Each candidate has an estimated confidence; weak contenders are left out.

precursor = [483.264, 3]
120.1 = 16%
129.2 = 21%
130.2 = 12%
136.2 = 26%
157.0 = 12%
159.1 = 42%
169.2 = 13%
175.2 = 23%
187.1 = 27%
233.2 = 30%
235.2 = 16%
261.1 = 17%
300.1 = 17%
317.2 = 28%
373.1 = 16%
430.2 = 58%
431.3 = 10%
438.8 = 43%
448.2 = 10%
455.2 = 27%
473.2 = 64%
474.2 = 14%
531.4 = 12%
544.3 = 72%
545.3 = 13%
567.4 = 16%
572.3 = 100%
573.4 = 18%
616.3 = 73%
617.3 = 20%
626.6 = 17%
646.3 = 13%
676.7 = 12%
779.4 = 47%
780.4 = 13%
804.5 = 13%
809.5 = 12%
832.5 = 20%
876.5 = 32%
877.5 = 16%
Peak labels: 175.2 [y1 +R] | 317.2 [y3 +AA] | 430.2 [y4 +L] | 616.3 [y5 +W] | 779.4 [y6 +Y] | 876.5 [y7 +P] | 438.8 [y7^2] | 567.4 [y10^2 +ASV] | 646.3 [y12^2 +TG] | 473.2 [b5] | 572.3 [b6 +V] | 832.5 [b8 +PY] | 157.0 [y1-H2O] | 300.1 [y3-NH3] | 455.2 [b5-H2O] | 129.2 [a1] | 136.2 [imm Y] | 159.1 [imm W] | 431.3 [y4 M+1] | 474.2 [b5 M+1] | 573.4 [b6 M+1] | 617.3 [y5 M+1] | 780.4 [y6 M+1] | 877.5 [y7 M+1]
What it could be:
1) RTGASVPYWLAAR: confident
PTMs: none
Chemical formula: C66H102N20O17
Taxon: Methylorubrum extorquens
Neutral mass: 1446.770 Da
Order not fixed by the main ion series: T2-G3, A4-S5

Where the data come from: Sample origin: Methylorubrum extorquens PA1. Sample details: strain: PA1; material: bacterial cells. Protease used: trypsin. Acquired on Orbitrap Fusion with HCD. Fragment m/z values are accurate only to about 0.5.